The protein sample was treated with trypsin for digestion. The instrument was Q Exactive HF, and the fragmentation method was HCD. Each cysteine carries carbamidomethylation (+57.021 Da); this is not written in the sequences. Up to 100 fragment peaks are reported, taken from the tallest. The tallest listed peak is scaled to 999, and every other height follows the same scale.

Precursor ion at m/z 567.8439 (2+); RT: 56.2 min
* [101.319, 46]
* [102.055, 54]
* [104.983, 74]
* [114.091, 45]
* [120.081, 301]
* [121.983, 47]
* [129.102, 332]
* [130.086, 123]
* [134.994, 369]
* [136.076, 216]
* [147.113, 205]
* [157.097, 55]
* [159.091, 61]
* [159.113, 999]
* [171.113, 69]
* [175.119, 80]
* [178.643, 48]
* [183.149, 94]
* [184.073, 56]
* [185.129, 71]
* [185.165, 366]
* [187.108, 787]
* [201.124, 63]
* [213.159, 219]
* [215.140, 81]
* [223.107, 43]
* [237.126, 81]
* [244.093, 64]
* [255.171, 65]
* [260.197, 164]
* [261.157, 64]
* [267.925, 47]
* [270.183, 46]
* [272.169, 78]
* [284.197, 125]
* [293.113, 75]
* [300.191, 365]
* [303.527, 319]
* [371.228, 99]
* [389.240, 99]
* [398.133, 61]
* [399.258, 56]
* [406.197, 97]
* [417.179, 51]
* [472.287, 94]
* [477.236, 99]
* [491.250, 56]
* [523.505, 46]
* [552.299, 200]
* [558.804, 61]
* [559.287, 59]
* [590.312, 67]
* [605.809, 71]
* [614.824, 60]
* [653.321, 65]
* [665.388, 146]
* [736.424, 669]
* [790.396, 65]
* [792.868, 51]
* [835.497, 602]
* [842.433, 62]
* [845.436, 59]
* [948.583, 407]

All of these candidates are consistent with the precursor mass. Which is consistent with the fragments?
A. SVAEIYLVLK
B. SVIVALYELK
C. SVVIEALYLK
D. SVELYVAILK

(B)

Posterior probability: 99%
Peak assignments: 159.113 = a2; 187.108 = b2; 736.424 = y6; 835.497 = y7; 948.583 = y8; 185.165 = internal VI-28; 300.191 = b3; 129.102 = y1-18; 213.159 = internal VI; 136.076 = Y immonium; 147.113 = y1; 552.299 = y4; 260.197 = y2; 665.388 = y5; 284.197 = internal IVA; 130.086 = y1-17; 371.228 = y3-18; 389.240 = y3; 477.236 = internal ALYE; 406.197 = internal LYE; 293.113 = internal YE; 185.129 = internal AL; 171.113 = internal VA; 399.258 = b4; 102.055 = E immonium